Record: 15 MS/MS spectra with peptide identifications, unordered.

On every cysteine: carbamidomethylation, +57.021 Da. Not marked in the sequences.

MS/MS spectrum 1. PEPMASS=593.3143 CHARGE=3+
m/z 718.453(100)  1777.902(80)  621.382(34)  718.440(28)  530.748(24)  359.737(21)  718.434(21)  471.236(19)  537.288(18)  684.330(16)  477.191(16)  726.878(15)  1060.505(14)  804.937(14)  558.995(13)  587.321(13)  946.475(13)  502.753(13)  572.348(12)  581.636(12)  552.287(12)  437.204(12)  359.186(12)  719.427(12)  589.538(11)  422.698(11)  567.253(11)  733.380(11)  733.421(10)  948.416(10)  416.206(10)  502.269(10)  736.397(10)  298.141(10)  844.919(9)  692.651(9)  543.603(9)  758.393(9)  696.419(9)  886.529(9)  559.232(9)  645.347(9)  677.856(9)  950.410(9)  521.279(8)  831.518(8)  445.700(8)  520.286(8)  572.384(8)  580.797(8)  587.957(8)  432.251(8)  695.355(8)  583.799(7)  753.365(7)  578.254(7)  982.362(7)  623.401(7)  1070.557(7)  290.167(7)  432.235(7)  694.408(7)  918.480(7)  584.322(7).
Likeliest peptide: GLHYLHSHDPPVIHR (confidence 90%)
Modified residues: none
Labelled peaks: {"b4": 471.24, "b9++": 530.75, "b5": 584.32, "y5": 621.38, "y11-H2O++": 645.35, "y6": 718.43, "y12-H2O++": 726.88, "b9": 1060.51}

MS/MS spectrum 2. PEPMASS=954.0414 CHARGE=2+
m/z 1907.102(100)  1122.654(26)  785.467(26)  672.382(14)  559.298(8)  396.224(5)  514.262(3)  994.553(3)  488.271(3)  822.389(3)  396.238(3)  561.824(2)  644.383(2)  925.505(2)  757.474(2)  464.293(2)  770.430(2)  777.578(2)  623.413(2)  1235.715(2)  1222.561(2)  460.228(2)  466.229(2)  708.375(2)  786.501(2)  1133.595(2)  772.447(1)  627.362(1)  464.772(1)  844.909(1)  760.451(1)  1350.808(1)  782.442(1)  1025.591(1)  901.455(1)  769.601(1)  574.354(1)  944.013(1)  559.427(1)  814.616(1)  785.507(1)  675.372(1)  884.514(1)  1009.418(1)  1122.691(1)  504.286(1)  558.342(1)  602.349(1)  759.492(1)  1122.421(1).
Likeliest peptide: APQVYILPPPAEQLSRK (confidence 90%)
Modified residues: none
Labelled peaks: {"b4": 396.22, "y8++": 464.77, "y9-H2O++": 504.29, "b5": 559.30, "y10++": 561.82, "a6": 644.38, "b6": 672.38, "a7": 757.47, "y6": 760.45, "b7": 785.47, "y9": 1025.59, "y10": 1122.65, "y11": 1235.72, "precursor": 1907.10}

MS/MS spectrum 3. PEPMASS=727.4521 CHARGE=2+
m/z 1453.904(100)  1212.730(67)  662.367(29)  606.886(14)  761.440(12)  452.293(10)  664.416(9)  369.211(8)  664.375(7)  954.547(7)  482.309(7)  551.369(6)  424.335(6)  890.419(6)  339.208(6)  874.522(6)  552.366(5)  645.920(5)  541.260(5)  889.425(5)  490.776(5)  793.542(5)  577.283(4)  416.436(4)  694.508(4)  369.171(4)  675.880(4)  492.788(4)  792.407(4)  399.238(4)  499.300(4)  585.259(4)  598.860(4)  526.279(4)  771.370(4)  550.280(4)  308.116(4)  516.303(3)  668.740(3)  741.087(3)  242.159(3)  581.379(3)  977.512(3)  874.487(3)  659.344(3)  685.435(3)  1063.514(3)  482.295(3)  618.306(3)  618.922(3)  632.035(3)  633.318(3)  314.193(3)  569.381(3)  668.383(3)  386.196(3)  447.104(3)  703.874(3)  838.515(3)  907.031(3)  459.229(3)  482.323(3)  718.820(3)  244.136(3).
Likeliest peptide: KIPLQLVPVQRY (confidence 90%)
Modified residues: none
Labelled peaks: {"y5": 662.37, "y6": 761.44, "y7": 874.52, "y10": 1212.73}

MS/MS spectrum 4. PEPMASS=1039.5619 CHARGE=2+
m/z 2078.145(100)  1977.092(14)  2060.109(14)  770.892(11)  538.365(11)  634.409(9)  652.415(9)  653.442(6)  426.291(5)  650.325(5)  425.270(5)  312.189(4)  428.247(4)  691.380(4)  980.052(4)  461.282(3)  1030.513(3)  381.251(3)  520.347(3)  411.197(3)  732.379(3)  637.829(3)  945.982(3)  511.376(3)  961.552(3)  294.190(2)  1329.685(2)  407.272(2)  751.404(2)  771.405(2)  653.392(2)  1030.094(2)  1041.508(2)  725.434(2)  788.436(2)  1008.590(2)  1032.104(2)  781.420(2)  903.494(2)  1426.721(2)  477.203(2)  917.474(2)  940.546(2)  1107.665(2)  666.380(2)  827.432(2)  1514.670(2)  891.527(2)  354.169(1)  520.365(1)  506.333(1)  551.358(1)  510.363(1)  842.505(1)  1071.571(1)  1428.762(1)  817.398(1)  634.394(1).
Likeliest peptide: TPLLINPGTTVFEFSKGEK (confidence 90%)
Modified residues: none
Labelled peaks: {"b3-H2O": 294.19, "b3": 312.19, "b4-H2O": 407.27, "b4": 425.27, "y4": 461.28, "b5-H2O": 520.35, "b5": 538.37, "int. PLLIN": 551.36, "b6-H2O": 634.39, "b6": 652.42, "y14++": 770.89, "y15++": 827.43, "y18-H2O++": 980.05, "b10": 1008.59, "b11": 1107.67, "y12": 1329.69, "y13": 1426.72, "y18": 1977.09, "precursor": 2078.15}

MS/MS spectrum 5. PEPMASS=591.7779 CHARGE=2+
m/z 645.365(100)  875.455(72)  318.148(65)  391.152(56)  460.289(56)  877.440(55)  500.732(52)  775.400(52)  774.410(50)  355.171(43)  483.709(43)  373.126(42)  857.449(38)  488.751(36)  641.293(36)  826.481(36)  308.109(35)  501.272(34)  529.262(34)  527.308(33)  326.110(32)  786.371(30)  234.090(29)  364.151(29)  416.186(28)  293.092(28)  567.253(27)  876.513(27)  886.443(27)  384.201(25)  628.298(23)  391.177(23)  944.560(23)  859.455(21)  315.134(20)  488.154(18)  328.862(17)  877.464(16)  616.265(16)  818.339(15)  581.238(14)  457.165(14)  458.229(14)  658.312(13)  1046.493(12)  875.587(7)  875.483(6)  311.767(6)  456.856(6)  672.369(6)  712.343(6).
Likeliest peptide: FCTENAIEAK (confidence 90%)
Modified residues: only the fixed ones
Labelled peaks: {"b2": 308.11, "y6": 645.37, "y7": 774.41, "b7-H2O": 818.34, "y8-H2O": 857.45, "y8": 875.46}

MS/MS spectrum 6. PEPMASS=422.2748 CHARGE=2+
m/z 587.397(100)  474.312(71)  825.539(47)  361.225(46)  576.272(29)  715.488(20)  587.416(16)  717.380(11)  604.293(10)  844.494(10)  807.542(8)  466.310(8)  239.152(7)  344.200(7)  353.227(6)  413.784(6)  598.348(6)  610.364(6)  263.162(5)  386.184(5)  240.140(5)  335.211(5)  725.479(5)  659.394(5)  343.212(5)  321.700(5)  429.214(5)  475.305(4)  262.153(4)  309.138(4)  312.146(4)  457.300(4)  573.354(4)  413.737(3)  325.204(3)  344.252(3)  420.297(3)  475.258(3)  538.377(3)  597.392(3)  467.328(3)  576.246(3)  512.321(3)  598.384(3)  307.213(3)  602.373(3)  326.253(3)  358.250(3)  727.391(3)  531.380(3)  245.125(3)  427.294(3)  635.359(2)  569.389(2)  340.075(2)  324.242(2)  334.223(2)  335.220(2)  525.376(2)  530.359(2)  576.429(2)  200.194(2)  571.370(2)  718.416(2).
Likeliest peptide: QKIIVSR (confidence 99%)
Modified residues: none
Labelled peaks: {"b2-H2O": 239.15, "b2-NH3": 240.14, "y2-NH3": 245.13, "y2": 262.15, "b6++": 335.22, "y3-H2O": 343.21, "y3-NH3": 344.20, "b3-NH3": 353.23, "y6++": 358.25, "y3": 361.23, "b4-NH3": 466.31, "y4": 474.31, "y5-H2O": 569.39, "y5": 587.40, "y6": 715.49}

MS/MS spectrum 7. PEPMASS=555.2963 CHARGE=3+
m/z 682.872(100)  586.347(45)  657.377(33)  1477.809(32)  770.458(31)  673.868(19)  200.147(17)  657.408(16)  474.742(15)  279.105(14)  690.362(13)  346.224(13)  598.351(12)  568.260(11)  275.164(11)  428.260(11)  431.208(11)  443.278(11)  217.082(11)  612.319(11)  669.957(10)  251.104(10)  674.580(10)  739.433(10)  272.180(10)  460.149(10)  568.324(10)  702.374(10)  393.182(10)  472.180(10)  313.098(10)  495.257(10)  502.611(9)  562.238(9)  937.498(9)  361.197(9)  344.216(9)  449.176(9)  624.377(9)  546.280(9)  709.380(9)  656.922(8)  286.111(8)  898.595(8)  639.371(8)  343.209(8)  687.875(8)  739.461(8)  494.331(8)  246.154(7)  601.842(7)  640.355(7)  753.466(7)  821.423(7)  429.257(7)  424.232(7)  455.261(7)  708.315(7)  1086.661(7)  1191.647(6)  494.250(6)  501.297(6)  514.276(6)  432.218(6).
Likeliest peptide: WIYDTSKLASGVPAR (confidence 90%)
Modified residues: none
Labelled peaks: {"y2": 246.15, "a2": 272.18, "y3": 343.21, "b8-H2O++": 495.26, "y6-H2O": 568.32, "y7-H2O": 639.37, "y7-NH3": 640.36, "y7": 657.38, "y13-H2O++": 673.87, "y13++": 682.87, "y8": 770.46, "y14": 1477.81}

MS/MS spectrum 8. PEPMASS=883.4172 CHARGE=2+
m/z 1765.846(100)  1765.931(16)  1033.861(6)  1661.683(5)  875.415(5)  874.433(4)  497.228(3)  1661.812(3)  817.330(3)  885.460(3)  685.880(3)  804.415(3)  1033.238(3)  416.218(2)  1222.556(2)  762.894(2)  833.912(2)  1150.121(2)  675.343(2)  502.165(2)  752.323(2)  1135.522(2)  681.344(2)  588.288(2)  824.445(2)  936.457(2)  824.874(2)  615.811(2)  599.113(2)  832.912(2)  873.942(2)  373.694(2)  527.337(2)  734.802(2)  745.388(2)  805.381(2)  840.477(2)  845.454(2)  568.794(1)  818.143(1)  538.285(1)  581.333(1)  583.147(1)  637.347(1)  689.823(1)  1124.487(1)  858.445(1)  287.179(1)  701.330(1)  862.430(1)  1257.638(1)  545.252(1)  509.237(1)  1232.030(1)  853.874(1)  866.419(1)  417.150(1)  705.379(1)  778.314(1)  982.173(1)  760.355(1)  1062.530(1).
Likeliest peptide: SKAEQSEAMVQEICR (confidence 90%)
Modified residues: only the fixed ones
Labelled peaks: {"b3": 287.18, "b4": 416.22, "b7": 760.36, "y6": 804.42, "precursor-H2O++": 874.43, "y9": 1135.52, "y10": 1222.56, "precursor": 1765.85}

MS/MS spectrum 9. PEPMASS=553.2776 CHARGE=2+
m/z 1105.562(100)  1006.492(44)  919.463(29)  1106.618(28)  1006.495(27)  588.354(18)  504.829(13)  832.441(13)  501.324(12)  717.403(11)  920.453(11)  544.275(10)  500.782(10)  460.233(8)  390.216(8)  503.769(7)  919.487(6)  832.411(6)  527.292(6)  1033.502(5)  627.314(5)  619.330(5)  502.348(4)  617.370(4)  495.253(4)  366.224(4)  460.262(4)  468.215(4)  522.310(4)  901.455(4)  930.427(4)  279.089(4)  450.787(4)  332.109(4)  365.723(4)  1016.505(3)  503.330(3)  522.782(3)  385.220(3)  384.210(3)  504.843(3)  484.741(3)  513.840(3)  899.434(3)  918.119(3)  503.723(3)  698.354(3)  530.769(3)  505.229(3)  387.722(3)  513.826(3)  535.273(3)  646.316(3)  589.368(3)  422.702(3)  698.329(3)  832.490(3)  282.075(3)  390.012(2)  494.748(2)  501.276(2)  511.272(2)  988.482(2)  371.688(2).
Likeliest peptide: VSSDESPTKR (confidence 99%)
Modified residues: none
Labelled peaks: {"y8++": 460.23, "y9-H2O++": 494.75, "y4": 501.32, "precursor-H2O++": 544.28, "y5": 588.35, "y6": 717.40, "y7": 832.44, "y8-H2O": 901.46, "y8": 919.46, "y9-H2O": 988.48, "y9": 1006.49, "precursor": 1105.56}

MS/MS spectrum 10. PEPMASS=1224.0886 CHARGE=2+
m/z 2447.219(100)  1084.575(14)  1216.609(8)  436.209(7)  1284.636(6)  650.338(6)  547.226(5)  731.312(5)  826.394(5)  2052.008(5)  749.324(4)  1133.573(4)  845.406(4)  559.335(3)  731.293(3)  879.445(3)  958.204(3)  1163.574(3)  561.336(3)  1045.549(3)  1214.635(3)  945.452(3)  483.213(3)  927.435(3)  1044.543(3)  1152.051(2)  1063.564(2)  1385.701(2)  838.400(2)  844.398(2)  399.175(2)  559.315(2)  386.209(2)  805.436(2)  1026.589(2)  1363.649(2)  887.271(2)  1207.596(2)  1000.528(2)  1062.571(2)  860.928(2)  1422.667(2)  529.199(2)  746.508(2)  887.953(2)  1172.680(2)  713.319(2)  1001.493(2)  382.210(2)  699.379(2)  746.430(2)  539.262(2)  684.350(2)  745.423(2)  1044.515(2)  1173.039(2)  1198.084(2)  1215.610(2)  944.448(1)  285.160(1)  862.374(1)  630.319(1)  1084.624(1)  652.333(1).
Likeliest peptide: EGCTVTTLTVTAEPQNWQNAVK (confidence 90%)
Modified residues: only the fixed ones
Labelled peaks: {"int. NAV": 285.16, "b5-H2O": 529.20, "b5": 547.23, "y5": 559.32, "y12-H2O++": 684.35, "b7-H2O": 731.31, "b7": 749.32, "b8-H2O": 844.40, "b9-H2O": 945.45, "y18++": 1000.53, "b10-H2O": 1044.52, "y9": 1084.58, "b11": 1163.57, "precursor-NH3++": 1215.61, "b12-H2O": 1216.61, "y11": 1284.64, "b13": 1363.65, "y12": 1385.70, "precursor": 2447.22}

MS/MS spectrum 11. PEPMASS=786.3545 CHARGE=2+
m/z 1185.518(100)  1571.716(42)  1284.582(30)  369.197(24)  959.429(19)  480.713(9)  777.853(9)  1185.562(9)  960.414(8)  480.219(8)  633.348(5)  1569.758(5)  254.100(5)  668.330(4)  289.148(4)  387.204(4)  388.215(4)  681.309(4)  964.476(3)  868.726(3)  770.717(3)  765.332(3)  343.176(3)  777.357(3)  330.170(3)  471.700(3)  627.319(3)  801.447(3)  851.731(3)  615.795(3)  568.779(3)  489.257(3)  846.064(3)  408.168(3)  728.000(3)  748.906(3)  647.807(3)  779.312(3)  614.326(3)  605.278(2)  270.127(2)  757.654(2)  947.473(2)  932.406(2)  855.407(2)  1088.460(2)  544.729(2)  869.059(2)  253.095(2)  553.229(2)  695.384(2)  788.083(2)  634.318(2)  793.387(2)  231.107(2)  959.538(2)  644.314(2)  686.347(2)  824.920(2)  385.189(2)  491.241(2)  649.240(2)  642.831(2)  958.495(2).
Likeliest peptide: WTVPEPEEDANER (confidence 90%)
Modified residues: none
Labelled peaks: {"b2-H2O": 270.13, "b3-H2O": 369.20, "b3": 387.20, "y8-NH3++": 471.70, "y8++": 480.22, "y9++": 544.73, "precursor-H2O++": 777.36, "precursor-NH3++": 777.85, "y8": 959.43, "y9": 1088.46, "y10": 1185.52, "y11": 1284.58, "precursor": 1571.72}

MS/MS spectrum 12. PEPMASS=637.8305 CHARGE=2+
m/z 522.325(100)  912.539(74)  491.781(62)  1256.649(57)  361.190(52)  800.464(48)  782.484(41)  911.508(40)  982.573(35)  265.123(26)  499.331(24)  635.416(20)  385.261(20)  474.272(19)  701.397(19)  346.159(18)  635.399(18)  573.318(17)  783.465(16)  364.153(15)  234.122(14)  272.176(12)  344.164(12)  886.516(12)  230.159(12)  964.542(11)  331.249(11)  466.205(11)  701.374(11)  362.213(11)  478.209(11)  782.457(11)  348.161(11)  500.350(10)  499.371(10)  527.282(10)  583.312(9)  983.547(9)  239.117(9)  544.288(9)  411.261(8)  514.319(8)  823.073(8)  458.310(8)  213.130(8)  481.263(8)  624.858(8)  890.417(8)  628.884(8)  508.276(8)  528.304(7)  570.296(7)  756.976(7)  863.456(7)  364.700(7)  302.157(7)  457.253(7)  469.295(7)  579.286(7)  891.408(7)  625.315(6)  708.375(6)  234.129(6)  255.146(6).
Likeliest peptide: EYAEFLHLPR (confidence 99%)
Modified residues: none
Labelled peaks: {"y2-NH3": 255.15, "a2": 265.12, "y2": 272.18, "b3": 364.15, "y3": 385.26, "y8++": 491.78, "y4": 522.33, "y9++": 573.32, "y5": 635.40, "y6": 782.46, "b7": 890.42, "y7": 911.51, "y8-H2O": 964.54, "y8": 982.57}

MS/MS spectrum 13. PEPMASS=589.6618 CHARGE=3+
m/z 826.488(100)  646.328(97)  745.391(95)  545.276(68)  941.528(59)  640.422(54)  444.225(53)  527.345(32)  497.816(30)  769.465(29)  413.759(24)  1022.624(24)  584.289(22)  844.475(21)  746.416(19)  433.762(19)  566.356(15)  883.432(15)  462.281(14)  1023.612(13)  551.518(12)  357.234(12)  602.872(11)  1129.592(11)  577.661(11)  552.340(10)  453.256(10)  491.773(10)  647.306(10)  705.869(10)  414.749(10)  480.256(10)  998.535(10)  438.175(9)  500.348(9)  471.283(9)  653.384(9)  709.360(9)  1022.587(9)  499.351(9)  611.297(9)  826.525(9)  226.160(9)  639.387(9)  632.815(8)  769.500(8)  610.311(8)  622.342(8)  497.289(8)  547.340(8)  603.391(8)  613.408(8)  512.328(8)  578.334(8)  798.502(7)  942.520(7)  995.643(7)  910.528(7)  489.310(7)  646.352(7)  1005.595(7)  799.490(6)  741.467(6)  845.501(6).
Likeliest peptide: RTVGILEGPVVTTPDGR (confidence 99%)
Modified residues: none
Protein's organism: Arabidopsis thaliana
Labelled peaks: {"b3": 357.23, "y4": 444.23, "b9++": 462.28, "y5": 545.28, "b11-H2O++": 552.34, "b12-H2O++": 602.87, "b6": 640.42, "y6": 646.33, "b13-H2O++": 653.38, "a7": 741.47, "y7": 745.39, "y15-H2O++": 746.42, "b7": 769.47, "b8": 826.49, "y9": 941.53, "y10": 998.54, "b10-NH3": 1005.60, "b10": 1022.62}

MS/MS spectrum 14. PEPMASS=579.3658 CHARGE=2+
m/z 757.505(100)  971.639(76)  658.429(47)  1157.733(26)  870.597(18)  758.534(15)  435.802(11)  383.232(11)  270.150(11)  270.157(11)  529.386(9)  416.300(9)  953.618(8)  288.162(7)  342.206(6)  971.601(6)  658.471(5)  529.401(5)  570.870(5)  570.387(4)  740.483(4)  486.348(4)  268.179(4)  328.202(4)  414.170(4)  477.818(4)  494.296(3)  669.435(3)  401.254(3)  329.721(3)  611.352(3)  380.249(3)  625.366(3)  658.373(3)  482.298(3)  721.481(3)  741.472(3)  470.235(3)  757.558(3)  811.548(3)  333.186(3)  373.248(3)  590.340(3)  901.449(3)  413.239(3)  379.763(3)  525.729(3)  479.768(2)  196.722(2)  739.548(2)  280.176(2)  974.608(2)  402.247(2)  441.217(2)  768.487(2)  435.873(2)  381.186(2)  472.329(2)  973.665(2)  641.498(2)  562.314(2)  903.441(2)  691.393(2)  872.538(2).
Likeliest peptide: SVTIVELIKR (confidence 99%)
Modified residues: none
Labelled peaks: {"b3-H2O": 270.15, "b3": 288.16, "y5++": 329.72, "int. IVE": 342.21, "b4-H2O": 383.23, "y3": 416.30, "y7++": 435.80, "b5-H2O": 482.30, "y4": 529.39, "precursor-NH3++": 570.87, "b6-H2O": 611.35, "y5": 658.43, "y6-NH3": 740.48, "y6": 757.51, "y7": 870.60, "y8-H2O": 953.62, "y8": 971.64, "precursor": 1157.73}

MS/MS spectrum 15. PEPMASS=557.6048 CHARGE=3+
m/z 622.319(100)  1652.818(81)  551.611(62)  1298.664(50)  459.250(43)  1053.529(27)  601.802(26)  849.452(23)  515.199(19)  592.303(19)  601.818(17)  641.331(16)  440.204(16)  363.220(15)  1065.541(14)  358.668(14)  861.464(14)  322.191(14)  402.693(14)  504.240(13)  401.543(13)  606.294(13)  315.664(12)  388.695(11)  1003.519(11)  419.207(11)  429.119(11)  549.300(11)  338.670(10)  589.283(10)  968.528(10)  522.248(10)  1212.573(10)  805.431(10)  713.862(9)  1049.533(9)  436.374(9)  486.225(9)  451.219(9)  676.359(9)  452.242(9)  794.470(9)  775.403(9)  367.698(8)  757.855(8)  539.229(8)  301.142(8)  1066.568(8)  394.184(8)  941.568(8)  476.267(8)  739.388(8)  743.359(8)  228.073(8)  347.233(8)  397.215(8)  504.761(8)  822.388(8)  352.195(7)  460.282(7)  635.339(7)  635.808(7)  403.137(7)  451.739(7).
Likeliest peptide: EDKPHGSAGGLYHFR (confidence 99%)
Modified residues: none
Labelled peaks: {"y2": 322.19, "int. KPH": 363.22, "b8-H2O++": 402.69, "b9++": 440.20, "y3": 459.25, "precursor-H2O+++": 551.61, "b5-H2O": 589.28, "y11-H2O++": 592.30, "y4": 622.32, "y13++": 713.86, "y6-NH3": 775.40, "b8": 822.39, "y7": 849.45, "b11": 1049.53, "b12": 1212.57, "y12": 1298.66}

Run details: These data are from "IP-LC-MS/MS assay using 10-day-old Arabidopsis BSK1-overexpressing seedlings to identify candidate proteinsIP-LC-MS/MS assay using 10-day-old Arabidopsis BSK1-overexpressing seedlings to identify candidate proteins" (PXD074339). Sample from Arabidopsis thaliana. The study seeks proteins that interact with the kinase BSK1 in Arabidopsis. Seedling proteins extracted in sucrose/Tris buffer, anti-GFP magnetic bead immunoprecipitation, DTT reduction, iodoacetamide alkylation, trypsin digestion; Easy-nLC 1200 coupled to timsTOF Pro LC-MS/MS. The peptides result from digestion with trypsin. MS2 spectra: CID, acquired on timsTOF Pro.